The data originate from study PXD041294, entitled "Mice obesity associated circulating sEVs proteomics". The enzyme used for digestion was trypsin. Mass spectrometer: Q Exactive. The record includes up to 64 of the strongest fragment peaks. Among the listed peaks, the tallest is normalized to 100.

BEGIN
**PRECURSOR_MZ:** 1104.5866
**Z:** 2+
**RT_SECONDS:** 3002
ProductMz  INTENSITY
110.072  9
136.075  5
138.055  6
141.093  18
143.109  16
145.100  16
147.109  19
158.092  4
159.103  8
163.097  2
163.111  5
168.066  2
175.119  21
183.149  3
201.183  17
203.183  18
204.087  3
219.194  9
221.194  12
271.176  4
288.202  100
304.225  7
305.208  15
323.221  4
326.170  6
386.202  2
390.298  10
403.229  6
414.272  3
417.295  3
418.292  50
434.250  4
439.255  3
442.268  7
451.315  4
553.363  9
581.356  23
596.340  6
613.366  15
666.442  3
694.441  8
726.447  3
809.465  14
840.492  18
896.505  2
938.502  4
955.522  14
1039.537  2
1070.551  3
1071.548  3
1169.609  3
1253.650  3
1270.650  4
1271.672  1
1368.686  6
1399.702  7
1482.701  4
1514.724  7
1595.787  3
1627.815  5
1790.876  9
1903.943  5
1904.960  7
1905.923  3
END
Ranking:
1. [+304.2054]-LYIDETVN[+0.9840]DNIPLN[+0.9840]LR (0.99)
PTMs: an iTRAQ 8-plex tag on the N-terminus, deamidation on N8 and deamidation on N14
Calculated mass: 2207.1628 Da
Mass error: -1.9 ppm
Share of listed intensity explained: 65%
Residues whose order the peaks leave open: P12-L13
Annotation: 175.12 y1; 288.20 y2; 403.23 y3; 613.37 y5; 726.45 y6; 840.49 y7; 955.52 y8; 1070.55 y9; 1169.61 y10; 1270.65 y11; 1399.70 y12; 1514.72 y13; 1627.82 y14; 1790.88 y15; 418.29 b1; 581.36 b2; 694.44 b3; 809.47 b4; 938.50 b5; 1039.54 b6; 1253.65 b8; 1368.69 b9; 1482.70 b10; 1595.79 b11; 158.09 y1-NH3; 271.18 y2-NH3; 386.20 y3-NH3; 596.34 y5-NH3; 1903.94 b14-NH3; 390.30 a1; 553.36 a2; 666.44 a3; 326.17 internal PLN[+0.9840]; 439.26 internal IPLN[+0.9840]; 136.08 imm(Y); 1071.55 y9 iso1; 1904.96 b14-NH3 iso1